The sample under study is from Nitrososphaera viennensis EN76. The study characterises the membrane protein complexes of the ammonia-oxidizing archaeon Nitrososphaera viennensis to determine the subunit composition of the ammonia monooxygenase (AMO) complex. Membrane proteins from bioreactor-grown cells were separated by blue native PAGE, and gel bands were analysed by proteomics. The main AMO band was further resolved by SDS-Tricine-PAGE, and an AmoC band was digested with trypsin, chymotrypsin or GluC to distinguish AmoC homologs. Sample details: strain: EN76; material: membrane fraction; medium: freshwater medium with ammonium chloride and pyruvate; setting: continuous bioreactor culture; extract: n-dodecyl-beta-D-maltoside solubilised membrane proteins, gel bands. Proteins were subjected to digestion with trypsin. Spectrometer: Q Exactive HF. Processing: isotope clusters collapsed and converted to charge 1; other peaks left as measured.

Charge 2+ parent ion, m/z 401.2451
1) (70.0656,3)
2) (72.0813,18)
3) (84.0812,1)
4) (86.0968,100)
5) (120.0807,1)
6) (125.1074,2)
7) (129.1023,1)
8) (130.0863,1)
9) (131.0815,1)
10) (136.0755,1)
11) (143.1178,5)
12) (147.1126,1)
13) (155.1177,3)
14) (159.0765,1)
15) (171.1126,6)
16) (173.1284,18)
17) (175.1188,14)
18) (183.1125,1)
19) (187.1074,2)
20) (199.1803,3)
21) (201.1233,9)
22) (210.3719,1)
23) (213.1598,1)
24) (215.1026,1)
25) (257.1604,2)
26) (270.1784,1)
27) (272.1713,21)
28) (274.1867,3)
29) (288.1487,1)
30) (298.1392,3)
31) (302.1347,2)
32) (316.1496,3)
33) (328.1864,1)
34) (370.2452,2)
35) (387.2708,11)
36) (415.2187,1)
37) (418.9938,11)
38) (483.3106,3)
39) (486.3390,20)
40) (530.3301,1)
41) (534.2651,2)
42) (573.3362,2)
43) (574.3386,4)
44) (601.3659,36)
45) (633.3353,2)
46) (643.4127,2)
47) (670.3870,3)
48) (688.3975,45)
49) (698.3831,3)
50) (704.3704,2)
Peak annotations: y1 +R = 175.12 | y2 +V = 274.19 | y3 +L = 387.27 | y4 +V = 486.34 | y5 +D = 601.37 | y6 +S = 688.40 | b2 +LS = 201.12 | b3 +D = 316.15 | b4 +V = 415.22 | y2-NH3 = 257.16 | y3-NH3 = 370.25 | y6-H2O = 670.39 | b2-H2O = 183.11 | b3-H2O = 298.14 | a2 = 173.13 | internal DV-CO = 187.11 | internal VL = 213.16 | internal DV = 215.10 | internal SDV = 302.13 | internal DVL = 328.19 | immonium V = 72.08 | immonium L/I = 86.10
Suggested sequence: LSDVLVR
Posterior probability: 99%
Modifications: none; Calculated mass: 800.4756 Da; Explained intensity: 77%; Species: Nitrososphaera viennensis; Stretches of unproven order: none